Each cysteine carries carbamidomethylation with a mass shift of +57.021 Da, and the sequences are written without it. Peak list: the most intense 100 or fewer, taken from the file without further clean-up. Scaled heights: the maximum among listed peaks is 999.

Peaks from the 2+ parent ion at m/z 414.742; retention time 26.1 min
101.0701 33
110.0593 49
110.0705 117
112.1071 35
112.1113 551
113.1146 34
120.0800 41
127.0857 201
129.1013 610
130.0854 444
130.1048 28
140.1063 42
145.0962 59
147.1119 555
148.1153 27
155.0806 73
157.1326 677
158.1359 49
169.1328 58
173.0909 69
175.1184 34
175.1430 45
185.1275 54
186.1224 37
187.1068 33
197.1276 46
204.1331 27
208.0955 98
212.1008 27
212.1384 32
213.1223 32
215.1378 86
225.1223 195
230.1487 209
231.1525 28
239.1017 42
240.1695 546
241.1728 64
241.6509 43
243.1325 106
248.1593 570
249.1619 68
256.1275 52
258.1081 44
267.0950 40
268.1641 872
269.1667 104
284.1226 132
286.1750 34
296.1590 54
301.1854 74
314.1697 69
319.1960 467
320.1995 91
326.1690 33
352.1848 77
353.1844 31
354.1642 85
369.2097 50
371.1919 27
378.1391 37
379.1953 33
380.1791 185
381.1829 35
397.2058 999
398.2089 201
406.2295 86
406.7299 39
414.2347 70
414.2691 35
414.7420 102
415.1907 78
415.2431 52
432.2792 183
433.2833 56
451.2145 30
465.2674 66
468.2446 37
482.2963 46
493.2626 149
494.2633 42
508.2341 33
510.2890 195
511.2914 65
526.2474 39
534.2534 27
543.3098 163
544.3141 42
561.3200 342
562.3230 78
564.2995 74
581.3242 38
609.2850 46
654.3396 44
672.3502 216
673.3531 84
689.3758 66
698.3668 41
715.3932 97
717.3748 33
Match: [Delta:H(2)C(2)]-IQEIATK
P(correct): 90%
Intensity explained: 83% | Backbone bonds with an ion: 6 of 6 | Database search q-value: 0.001 | From protein: Serine hydroxymethyltransferase (glyA, A5FEF4) | Location: 151-157 | Protein's organism: Flavobacterium johnsoniae | Observed mass: 827.469 Da
Ion assignments: {"147.11": "y(1)", "248.16": "y(2)", "319.20": "y(3)", "432.28": "y(4)", "561.32": "y(5)", "689.38": "y(6)", "140.11": "b(1)", "268.16": "b(2)", "397.21": "b(3)", "510.29": "b(4)", "581.32": "b(5)", "129.10": "y(1)-H2O", "130.09": "y(1)-NH3", "230.15": "y(2)-H2O", "301.19": "y(3)-H2O", "414.27": "y(4)-H2O", "543.31": "y(5)-H2O", "672.35": "y(6)-NH3", "379.20": "b(3)-H2O", "380.18": "b(3)-NH3", "493.26": "b(4)-NH3", "564.30": "b(5)-NH3", "112.11": "a(1)", "240.17": "a(2)", "369.21": "a(3)", "482.30": "a(4)", "406.23": "parent-NH3++", "414.74": "parent++", "145.10": "internal AT-CO", "155.08": "internal AT-H2O", "157.13": "internal IA-CO", "173.09": "internal AT", "185.13": "internal IA", "215.14": "internal EI-CO", "225.12": "internal EI-H2O", "243.13": "internal EI", "258.11": "internal QE", "286.18": "internal IAT", "296.16": "internal EIA-H2O", "314.17": "internal EIA", "371.19": "internal QEI", "101.07": "imm(Q)", "113.11": "a(1) iso1", "130.10": "y(1)-H2O iso1", "148.12": "y(1) iso1", "158.14": "internal IA-CO iso1", "231.15": "y(2)-H2O iso1", "241.17": "a(2) iso1", "249.16": "y(2) iso1", "269.17": "b(2) iso1", "320.20": "y(3) iso1", "381.18": "b(3)-NH3 iso1", "398.21": "b(3) iso1", "406.73": "parent-NH3++ iso1", "415.24": "parent++ iso1", "433.28": "y(4) iso1", "494.26": "b(4)-NH3 iso1", "511.29": "b(4) iso1", "544.31": "y(5)-H2O iso1", "562.32": "y(5) iso1", "673.35": "y(6)-NH3 iso1"}

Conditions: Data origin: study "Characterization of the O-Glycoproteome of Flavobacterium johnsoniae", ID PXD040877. Sample from Flavobacterium johnsoniae UW101. Experimental condition: strain: UW101; material: soluble fraction; extract: SDS-PAGE gel bands, trypsin digest. Proteins were proteolysed with trypsin. Run on Orbitrap Fusion Lumos.